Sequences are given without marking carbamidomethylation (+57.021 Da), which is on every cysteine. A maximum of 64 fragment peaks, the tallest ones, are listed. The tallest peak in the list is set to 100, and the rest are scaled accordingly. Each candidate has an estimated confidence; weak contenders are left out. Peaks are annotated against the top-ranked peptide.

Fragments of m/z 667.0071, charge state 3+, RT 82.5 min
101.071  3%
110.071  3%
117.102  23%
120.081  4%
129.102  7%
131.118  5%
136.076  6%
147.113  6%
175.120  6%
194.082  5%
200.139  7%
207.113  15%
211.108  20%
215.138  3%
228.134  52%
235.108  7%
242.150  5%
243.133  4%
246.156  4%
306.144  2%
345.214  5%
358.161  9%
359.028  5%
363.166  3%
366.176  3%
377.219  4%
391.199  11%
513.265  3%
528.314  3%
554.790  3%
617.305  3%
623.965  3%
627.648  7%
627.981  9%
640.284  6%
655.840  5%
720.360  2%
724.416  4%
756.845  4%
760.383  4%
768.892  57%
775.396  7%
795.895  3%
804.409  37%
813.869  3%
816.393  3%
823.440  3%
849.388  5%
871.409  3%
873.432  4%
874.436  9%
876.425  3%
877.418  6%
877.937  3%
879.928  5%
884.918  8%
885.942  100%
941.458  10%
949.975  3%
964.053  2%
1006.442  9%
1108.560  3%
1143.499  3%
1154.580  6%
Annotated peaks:
- 101.071: Imm-Q
- 136.076: Imm-Y
- 175.120: y1
- 200.139: a2
- 207.113: internal-YA-CO
- 211.108: b2-NH3
- 228.134: b2
- 235.108: internal-YA
- 363.166: internal-QYA
- 377.219: y3
- 391.199: b3
- 655.840: y12 2+
- 720.360: y13 2+
- 760.383: y14-NH3 2+
- 768.892: y14 2+
- 775.396: y7
- 795.895: y15-NH3 2+
- 804.409: y15 2+
- 877.418: y16-NH3 2+
- 885.942: y16 2+
- 941.458: y17-NH3 2+
- 949.975: y17 2+
- 1154.580: y11
Matches:
  VQYAPERPGPQPTAETTR via the M+1 peak, probability 0.90
Modified residues: none; Elemental formula: C86H136N26O29; Calculated monoisotopic mass: 1996.9967 Da; Protein: Beta-arrestin-1 (ARRB1, P49407); Organism: Homo sapiens; Neutral mass: 1997.999 Da (M+1 peak)

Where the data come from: This sample is of Homo sapiens origin. Conditions of this sample: material: cell line; strain: A2780CP70. Digestion of the proteins employed trypsin. The data were collected using HCD fragmentation.